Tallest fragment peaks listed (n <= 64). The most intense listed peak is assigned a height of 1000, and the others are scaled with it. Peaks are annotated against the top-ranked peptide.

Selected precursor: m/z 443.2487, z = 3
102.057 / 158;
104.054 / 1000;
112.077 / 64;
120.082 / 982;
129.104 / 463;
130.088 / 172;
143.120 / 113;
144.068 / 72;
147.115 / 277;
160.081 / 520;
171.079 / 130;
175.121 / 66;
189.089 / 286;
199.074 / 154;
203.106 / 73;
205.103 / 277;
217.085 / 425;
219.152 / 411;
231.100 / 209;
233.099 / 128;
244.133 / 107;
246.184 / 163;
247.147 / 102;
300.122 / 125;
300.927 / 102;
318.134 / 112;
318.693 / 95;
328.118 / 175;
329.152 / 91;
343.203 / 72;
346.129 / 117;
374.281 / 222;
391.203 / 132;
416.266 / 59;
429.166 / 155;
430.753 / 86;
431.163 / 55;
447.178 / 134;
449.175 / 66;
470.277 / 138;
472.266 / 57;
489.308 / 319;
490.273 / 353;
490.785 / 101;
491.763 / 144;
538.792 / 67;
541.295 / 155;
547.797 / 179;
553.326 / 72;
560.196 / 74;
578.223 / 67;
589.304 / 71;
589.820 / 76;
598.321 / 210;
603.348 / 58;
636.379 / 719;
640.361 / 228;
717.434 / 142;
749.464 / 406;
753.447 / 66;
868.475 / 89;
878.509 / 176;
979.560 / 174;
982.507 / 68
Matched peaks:
175.121 → y1
416.266 → y3
553.326 → y4
640.361 → y5
753.447 → y6
868.475 → y7
491.763 → y8++
541.295 → y9++
247.147 → b2
219.152 → a2
120.082 → Imm-F
First choice: FVVNDISHLQR - secure
Modifications: none; Calculated mass: 1326.7044 Da; Precursor mass error: +14.9 ppm; Bond coverage: 8 of 10; Residues whose order the peaks leave open: F1-V2, L9-Q10
Another precursor seems to contribute: MTDTEIFDKVK, charge 3, m/z 442.90; its peaks: y1 147.115, b2 233.099, y2 246.184, y3 374.281, b4 449.175, y4 489.308, b5 578.223, y5 636.379, y6 749.464, y7 878.509, y8 979.560

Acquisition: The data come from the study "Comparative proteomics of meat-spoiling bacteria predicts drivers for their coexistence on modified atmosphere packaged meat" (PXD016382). Proteins were proteolysed with trypsin. Note that the data were acquired on Q Exactive HF-X with HCD fragmentation.